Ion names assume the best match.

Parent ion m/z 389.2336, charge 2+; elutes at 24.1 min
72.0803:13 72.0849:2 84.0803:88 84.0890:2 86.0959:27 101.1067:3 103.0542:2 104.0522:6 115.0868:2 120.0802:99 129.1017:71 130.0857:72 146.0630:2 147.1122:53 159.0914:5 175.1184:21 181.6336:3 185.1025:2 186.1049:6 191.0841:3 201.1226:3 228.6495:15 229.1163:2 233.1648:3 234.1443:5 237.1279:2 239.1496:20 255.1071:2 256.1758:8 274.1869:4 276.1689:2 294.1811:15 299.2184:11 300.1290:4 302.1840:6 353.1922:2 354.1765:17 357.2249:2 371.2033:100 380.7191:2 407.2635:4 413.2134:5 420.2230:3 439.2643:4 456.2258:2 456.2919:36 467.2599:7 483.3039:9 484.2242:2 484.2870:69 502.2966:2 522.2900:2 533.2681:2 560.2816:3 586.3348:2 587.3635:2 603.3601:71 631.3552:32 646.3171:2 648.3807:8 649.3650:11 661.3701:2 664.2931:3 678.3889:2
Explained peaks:
147.1122  y1 +K
294.1811  y2 +F
407.2635  y3 +L
649.3650  y6 +GAN
371.2033  b4
186.1049  b4(2+)
484.2870  b5 +L
631.3552  b6 +F
129.1017  y1-H2O
130.0857  y1-NH3
276.1689  y2-H2O
239.1496  b3-H2O
353.1922  b4-H2O
354.1765  b4-NH3
467.2599  b5-NH3
101.1067  a1
456.2919  a5
603.3601  a6
380.7191  precursor-NH3(2+)
84.0803  immonium K-NH3
86.0959  immonium L/I
120.0802  immonium F
Call: KGANLFK
Match confidence: likely
Neutral mass: 776.453 Da

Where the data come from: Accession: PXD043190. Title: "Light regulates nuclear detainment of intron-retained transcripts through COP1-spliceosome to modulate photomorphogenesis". The analysed material came from Arabidopsis thaliana. Experimental condition: genotype: DCS2 overexpression (YFP tag); treatment: immunoprecipitation bait DCS2 (YFP tag). Protein digestion was performed with trypsin. Fragmentation was carried out by HCD, with Orbitrap Fusion as the instrument.